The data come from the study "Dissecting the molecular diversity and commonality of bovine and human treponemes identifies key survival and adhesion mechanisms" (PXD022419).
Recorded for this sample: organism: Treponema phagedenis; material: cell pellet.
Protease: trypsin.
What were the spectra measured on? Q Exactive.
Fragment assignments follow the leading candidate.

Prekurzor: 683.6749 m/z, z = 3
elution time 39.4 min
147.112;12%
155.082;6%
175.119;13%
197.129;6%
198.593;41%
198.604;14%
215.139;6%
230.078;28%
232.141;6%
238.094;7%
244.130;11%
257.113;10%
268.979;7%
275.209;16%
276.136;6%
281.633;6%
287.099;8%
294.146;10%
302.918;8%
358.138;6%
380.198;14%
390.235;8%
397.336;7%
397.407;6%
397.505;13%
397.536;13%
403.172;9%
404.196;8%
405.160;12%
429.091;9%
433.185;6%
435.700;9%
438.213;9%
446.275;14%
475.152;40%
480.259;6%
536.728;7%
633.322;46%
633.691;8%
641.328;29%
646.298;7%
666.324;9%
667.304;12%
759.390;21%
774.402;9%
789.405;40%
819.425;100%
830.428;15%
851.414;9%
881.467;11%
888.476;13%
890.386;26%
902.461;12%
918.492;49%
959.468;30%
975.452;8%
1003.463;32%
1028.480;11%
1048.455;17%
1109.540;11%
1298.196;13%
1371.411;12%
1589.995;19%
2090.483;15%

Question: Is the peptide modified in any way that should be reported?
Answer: Yes, the following: carbamidomethylation on C8.

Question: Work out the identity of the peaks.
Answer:
* 147.11 = y1
* 275.21 = y2
* 390.24 = y3
* 633.32 = y6
* 819.43 = y8
* 918.49 = y9
* 230.08 = b2
* 287.10 = b3
* 358.14 = b4
* 890.39 = b8
* 1003.46 = b9
* 244.13 = y4-H2O++
* 959.47 = y18-NH3++
* 405.16 = int. PFC[Carbamidomethyl]

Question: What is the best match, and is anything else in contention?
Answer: NDGAKPFC[Carbamidomethyl]LQVSVGADDKK (0.99)

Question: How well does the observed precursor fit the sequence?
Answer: Using the theoretical m/z of 683.6738, one obtains an error of +1.6 ppm.